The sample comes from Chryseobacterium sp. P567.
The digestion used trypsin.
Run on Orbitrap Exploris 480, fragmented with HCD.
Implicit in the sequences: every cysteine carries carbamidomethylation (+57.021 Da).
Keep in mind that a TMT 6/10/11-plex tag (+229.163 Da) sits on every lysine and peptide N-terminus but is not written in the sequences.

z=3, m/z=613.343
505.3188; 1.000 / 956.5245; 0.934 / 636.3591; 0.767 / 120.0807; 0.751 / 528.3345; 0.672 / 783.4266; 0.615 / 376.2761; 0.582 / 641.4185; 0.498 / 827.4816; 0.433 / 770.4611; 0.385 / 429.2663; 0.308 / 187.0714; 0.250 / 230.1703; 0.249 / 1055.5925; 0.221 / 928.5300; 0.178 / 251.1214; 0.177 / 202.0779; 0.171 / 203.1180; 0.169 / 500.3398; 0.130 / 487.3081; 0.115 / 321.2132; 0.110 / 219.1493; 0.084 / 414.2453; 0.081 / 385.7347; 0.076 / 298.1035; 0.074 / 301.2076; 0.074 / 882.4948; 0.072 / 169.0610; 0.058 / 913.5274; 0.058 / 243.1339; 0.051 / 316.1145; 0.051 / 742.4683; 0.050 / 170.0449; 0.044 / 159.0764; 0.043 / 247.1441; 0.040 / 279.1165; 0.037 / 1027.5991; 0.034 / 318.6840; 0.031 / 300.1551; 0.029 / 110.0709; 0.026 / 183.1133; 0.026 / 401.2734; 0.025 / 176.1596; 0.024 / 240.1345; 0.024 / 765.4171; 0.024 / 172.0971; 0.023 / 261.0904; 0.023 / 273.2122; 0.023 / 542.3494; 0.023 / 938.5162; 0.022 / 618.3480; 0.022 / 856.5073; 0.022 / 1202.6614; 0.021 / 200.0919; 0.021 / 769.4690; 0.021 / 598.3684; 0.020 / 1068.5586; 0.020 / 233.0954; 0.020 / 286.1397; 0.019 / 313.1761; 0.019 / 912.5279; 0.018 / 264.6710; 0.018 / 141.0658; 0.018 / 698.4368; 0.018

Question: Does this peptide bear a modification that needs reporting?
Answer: No modification to report.

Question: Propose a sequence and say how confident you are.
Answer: AQVLEGEVFMEK, probability 0.99

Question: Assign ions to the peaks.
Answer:
120.0807,imm F
159.0764,int. EG-CO
169.0610,int. EG-H2O
187.0714,int. EG
219.1493,int. VF-CO
230.1703,whole tag
233.0954,int. ME-CO
243.1339,int. LE
247.1441,int. VF
251.1214,int. FM-CO
261.0904,int. ME
273.2122,a1
279.1165,int. FM
286.1397,int. GEV
298.1035,int. EGE-H2O
300.1551,int. LEG
301.2076,b1
316.1145,int. EGE
318.6840,y3^2+
376.2761,y1
401.2734,a2
429.2663,b2
487.3081,y2-H2O
500.3398,a3
505.3188,y2
528.3345,b3
618.3480,y3-H2O
636.3591,y3
641.4185,b4
742.4683,a5
765.4171,y4-H2O
770.4611,b5
783.4266,y4
827.4816,b6
882.4948,y5
928.5300,a7
938.5162,b7-H2O
956.5245,b7
1027.5991,a8
1055.5925,b8
1068.5586,y7
1202.6614,b9

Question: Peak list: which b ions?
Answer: b1, b2, b3, b4, b5, b6, b7, b8 and b9.